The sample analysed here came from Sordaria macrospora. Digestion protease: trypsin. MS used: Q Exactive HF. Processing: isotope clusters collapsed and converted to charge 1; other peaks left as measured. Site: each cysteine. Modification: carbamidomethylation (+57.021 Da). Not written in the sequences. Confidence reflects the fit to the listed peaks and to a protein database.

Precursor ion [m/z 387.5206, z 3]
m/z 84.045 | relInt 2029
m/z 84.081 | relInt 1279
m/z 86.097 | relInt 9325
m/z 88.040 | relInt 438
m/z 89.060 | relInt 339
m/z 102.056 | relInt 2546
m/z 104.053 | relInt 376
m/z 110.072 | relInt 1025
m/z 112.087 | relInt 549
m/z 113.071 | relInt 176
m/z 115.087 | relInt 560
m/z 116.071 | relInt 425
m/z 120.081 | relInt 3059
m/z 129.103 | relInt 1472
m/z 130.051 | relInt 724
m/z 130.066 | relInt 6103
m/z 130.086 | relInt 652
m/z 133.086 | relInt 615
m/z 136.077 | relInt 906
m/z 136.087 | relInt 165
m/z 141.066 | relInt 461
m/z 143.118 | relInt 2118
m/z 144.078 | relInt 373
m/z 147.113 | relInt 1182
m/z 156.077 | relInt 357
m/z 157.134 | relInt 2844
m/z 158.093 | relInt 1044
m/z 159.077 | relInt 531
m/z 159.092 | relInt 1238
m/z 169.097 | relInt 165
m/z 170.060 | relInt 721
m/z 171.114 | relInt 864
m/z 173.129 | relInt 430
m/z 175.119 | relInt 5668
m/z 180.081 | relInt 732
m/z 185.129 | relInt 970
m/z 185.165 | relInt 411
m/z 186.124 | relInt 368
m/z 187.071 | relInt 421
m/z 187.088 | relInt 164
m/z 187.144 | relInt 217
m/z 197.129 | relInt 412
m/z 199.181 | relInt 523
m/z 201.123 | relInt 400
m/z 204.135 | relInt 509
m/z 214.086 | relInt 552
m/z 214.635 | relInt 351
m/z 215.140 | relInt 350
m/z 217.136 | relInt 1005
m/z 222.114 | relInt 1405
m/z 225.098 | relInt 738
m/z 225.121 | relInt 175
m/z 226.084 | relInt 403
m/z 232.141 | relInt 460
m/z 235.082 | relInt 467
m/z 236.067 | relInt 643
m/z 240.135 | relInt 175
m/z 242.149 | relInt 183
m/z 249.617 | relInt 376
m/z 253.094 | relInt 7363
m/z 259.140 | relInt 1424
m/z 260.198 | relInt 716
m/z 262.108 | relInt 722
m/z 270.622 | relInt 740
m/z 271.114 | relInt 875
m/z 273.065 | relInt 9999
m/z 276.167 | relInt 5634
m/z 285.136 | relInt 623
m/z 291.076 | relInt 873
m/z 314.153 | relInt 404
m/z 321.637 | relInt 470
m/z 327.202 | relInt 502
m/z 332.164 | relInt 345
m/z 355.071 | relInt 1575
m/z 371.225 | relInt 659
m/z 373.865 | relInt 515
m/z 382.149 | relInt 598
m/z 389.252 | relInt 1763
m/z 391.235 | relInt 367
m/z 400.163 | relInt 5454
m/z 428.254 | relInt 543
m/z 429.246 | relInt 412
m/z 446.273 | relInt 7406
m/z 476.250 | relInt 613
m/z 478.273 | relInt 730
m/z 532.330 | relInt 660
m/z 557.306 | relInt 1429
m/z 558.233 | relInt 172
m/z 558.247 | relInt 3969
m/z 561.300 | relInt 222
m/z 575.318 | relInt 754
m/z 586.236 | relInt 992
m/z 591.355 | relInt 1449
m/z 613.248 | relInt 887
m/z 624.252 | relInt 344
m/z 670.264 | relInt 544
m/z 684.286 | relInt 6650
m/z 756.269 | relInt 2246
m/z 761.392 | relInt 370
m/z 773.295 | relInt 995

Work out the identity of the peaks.
175.119 → y1+ +R
276.167 → y2+ +T
389.252 → y3+ +L
446.273 → y4+ +G
575.318 → y5+ +E
761.392 → y6+ +W
253.094 → b2+ +DH
400.163 → b3+ +F
586.236 → b4+ +W
158.093 → y1-NH3+
259.140 → y2-NH3+
186.124 → y3-H2O++
429.246 → y4-NH3+
214.635 → y4-H2O++
557.306 → y5-H2O+
235.082 → b2-H2O+
382.149 → b3-H2O+
88.040 → a1+
225.098 → a2+
558.247 → a4+
143.118 → int. GL-CO
159.077 → int. EG-CO
171.114 → int. GL
187.071 → int. EG
187.144 → int. LT-CO
197.129 → int. LT-H2O
215.140 → int. LT
285.136 → int. HF
84.045 → imm. E-H2O
86.097 → imm. L/I
102.056 → imm. E
110.072 → imm. H
112.087 → imm. R-NH3
120.081 → imm. F
159.092 → imm. W

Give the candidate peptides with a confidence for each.
DHFWEGLTR
Probability correct: 99%
Next best: none

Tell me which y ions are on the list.
y1, y2, y3, y4, y5 and y6.

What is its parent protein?
Trehalase (SMACR_04377, A0A8S8ZK28), residues 177 to 185.

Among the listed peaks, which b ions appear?
b2, b3 and b4.

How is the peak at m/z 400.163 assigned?
The ion at m/z 400.163 is b3+, corresponding to the first 3 residues (DHF), charge 1+.